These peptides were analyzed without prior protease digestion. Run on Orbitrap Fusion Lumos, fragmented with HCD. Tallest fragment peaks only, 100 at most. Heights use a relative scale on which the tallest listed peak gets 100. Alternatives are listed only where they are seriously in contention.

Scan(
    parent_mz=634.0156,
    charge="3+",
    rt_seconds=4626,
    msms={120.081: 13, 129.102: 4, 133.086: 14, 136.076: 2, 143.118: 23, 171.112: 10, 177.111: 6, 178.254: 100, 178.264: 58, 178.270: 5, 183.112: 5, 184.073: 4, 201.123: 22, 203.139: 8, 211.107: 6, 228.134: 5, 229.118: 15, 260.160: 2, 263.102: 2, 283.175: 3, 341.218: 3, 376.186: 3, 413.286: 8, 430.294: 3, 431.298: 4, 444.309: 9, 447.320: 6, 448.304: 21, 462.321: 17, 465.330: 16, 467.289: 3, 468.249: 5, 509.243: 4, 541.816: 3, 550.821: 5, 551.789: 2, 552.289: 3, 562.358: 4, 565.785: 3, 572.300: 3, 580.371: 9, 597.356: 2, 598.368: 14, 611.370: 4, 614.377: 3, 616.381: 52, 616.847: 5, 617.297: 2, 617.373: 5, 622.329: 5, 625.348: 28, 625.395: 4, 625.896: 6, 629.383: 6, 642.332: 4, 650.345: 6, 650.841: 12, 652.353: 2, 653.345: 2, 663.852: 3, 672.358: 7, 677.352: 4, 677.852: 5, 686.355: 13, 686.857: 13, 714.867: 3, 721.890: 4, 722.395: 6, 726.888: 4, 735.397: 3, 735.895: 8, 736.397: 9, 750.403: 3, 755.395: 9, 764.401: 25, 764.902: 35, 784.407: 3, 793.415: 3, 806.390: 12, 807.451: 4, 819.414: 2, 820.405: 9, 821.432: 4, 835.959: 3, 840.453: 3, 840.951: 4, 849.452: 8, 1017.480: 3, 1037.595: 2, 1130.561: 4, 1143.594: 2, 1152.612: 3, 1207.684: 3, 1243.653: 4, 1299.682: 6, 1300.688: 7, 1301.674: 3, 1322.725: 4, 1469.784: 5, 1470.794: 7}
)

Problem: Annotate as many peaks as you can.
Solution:
* 203.139 = y2 +IA
* 260.160 = y3 +G
* 229.118 = b2 +EV
* 376.186 = b3 +F
* 1017.480 = b8
* 509.243 = b8²⁺
* 1130.561 = b9 +I
* 565.785 = b9²⁺
* 1243.653 = b10 +I
* 622.329 = b10²⁺
* 650.841 = b11²⁺ +G
* 686.355 = b12²⁺ +A
* 735.895 = b13²⁺ +V
* 764.401 = b14²⁺ +G
* 849.452 = b16²⁺ +IG
* 211.107 = b2-H2O
* 642.332 = b11-NH3²⁺
* 677.352 = b12-H2O²⁺
* 677.852 = b12-NH3²⁺
* 726.888 = b13-H2O²⁺
* 755.395 = b14-H2O²⁺
* 840.453 = b16-H2O²⁺
* 840.951 = b16-NH3²⁺
* 201.123 = a2
* 228.134 = int(GAV)
* 341.218 = int(IGAV)
* 120.081 = immonium F
* 686.857 = b12²⁺ isotope
* 736.397 = b13²⁺ isotope
* 764.902 = b14²⁺ isotope

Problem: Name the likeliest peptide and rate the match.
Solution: EVFDNKFHIIGAVGIGIA
Confidence: very strong

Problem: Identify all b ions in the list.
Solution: b2, b3, b8, b9, b10, b11, b12, b13, b14 and b16.

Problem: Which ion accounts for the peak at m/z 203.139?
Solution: It is y2 at m/z 203.139: the last 2 residues (IA), charge 1+.

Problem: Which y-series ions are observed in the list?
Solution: y2 and y3.